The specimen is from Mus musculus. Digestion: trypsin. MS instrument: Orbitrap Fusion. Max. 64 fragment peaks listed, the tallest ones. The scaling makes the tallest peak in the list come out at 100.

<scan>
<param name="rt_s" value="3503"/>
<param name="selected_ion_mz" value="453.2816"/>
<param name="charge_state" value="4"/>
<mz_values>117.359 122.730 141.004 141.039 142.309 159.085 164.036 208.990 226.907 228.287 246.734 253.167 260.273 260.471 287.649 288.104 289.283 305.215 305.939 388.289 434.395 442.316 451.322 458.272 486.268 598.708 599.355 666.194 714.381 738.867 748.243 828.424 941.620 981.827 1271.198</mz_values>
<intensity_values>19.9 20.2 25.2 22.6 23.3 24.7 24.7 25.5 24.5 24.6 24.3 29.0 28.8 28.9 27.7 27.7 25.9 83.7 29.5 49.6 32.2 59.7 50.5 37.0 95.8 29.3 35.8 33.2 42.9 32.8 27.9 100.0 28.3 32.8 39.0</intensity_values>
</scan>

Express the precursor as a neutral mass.
1809.097 Da; that is (m/z − 1.00728) times 4.

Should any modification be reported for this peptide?
Yes, list a TMTpro tag on K9 and a TMTpro tag on K10.

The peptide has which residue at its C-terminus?
That is lysine (K).

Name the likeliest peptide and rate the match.
#1 LRSEIDNVK[+304.2071]K[+304.2071], 99%

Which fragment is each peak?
{"y1": 451.322, "y2 2+": 442.316, "b4": 486.268, "b5": 599.355, "b6": 714.381, "b7": 828.424, "b2-NH3": 253.167, "a4": 458.272, "tag ion": 305.215}

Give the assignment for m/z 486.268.
The peak at m/z 486.268 is the ion b4, which here means the first 4 residues (LRSE), charge 1+.

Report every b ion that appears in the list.
b4, b5, b6 and b7.

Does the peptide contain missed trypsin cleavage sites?
Uncut after R2 and K9; total 2.